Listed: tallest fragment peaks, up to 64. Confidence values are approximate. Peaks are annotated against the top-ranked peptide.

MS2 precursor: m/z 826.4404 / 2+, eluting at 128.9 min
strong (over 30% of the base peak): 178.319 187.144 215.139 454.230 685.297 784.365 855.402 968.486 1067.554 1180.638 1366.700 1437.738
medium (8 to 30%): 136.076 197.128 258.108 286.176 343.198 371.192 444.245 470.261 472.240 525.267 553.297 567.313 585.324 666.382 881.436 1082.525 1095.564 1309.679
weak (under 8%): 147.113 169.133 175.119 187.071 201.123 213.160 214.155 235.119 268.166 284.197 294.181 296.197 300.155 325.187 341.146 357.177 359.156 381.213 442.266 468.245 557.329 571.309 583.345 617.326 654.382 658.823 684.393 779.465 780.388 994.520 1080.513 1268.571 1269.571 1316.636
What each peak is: 147.113 y1, 294.181 y2, 381.213 y3, 468.245 y4, 525.267 y5, 685.297 y6, 784.365 y7, 855.402 y8, 968.486 y9, 1067.554 y10, 1180.638 y11, 1309.679 y12, 1366.700 y13, 1437.738 y14, 215.139 b2, 286.176 b3, 343.198 b4, 472.240 b5, 585.324 b6, 684.393 b7, 197.128 b2-H2O, 268.166 b3-H2O, 325.187 b4-H2O, 454.230 b5-H2O, 567.313 b6-H2O, 666.382 b7-H2O, 779.465 b8-H2O, 187.144 a2, 444.245 a5, 557.329 a6, 187.071 int GE, 213.160 int IV, 258.108 int AGE, 284.197 int VLA, 300.155 int GEI, 371.192 int IAGE
Leading candidate: TIAGEIVLAVC[Carbamidomethyl]GSSFK (prob. 99%)
Modified residues: carbamidomethylation on C11; Molecular formula: C73H122N18O23S; Error: +0.7 ppm; Explained intensity: 82%; Bonds covered: 14 of 15; Observed mass: 1650.866 Da; Residues whose order the peaks leave open: T1-I2

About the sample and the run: Conditions of this sample: organism: Homo sapiens; method: Orbitrap Fusion Lumos, trypsin digest, EThcD. For digestion, trypsin was used. The method of fragmentation was HCD.